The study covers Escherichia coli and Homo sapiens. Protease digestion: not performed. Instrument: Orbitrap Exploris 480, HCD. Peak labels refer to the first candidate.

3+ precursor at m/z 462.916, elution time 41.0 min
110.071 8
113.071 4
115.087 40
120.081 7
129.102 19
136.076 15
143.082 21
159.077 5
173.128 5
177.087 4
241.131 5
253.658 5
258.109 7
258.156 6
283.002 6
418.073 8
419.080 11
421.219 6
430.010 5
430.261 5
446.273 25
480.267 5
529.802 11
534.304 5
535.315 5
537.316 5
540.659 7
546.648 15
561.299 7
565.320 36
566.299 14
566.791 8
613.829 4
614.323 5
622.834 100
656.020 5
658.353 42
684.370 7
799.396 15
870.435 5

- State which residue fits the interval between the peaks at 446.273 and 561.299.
  A difference of 115.026 is observed; it matches aspartate (D), residue mass 115.027.

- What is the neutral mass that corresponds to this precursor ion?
  Using (m/z − 1.00728) × 3, the mass is 1385.726 Da.

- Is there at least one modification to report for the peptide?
  No.

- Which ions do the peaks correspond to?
  y4 (446.27), y5 (561.30), y8^2 (480.27), y9^2 (529.80), y10^2 (565.32), y11^2 (622.83), y12^2 (658.35), b2 (143.08), b3 (258.11), y11-H2O^2 (613.83), y11-NH3^2 (614.32), a2 (115.09), internal RT (258.16)

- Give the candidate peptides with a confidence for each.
  AADAVRELDGRTL (confidence 0.99)

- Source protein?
  Serine/arginine-rich splicing factor 3 (SRSF3, P84103, Homo sapiens), residues 59 to 71.

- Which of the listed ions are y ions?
  y4, y5, y8, y9, y10, y11 and y12.